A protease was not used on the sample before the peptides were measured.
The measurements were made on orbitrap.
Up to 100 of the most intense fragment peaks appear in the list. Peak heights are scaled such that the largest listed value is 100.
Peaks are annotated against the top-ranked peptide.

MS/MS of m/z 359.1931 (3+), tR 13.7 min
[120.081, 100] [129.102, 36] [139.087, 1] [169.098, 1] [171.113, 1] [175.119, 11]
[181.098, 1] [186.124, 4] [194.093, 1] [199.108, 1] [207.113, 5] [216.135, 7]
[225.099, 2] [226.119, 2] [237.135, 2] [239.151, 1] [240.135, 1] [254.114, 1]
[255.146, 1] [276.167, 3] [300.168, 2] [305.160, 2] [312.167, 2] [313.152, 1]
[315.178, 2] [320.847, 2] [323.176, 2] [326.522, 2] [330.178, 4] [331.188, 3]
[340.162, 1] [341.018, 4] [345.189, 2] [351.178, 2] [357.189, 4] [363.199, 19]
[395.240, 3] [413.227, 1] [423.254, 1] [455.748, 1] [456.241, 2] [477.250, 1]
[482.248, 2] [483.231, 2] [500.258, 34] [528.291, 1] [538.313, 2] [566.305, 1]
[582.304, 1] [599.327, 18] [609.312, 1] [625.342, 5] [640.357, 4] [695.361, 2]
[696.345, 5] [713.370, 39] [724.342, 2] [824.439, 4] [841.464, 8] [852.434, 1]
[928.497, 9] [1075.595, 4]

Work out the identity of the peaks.
120.081 -> F immonium; 175.119 -> y1; 207.113 -> a2; 216.135 -> int(SK); 225.099 -> int(HS); 237.135 -> int(VH); 276.167 -> y2; 300.168 -> y5++; 312.167 -> int(SKN-H2O); 330.178 -> int(SKN); 345.189 -> b3-H2O; 351.178 -> int(NVH); 357.189 -> b6++; 363.199 -> b3; 455.748 -> y8-H2O++; 456.241 -> y8-NH3++; 477.250 -> b4; 482.248 -> y4-H2O; 483.231 -> y4-NH3; 500.258 -> y4; 582.304 -> y5-NH3; 599.327 -> y5; 695.361 -> b6-H2O; 696.345 -> b6-NH3; 713.370 -> b6; 824.439 -> y7-NH3; 841.464 -> y7; 928.497 -> y8

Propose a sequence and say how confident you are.
FSKNVHSTR - 99%

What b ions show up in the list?
b3, b4 and b6.

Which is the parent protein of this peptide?
Apoptosis inhibitor 5 (API5, Q9BZZ5), residues 249 to 257.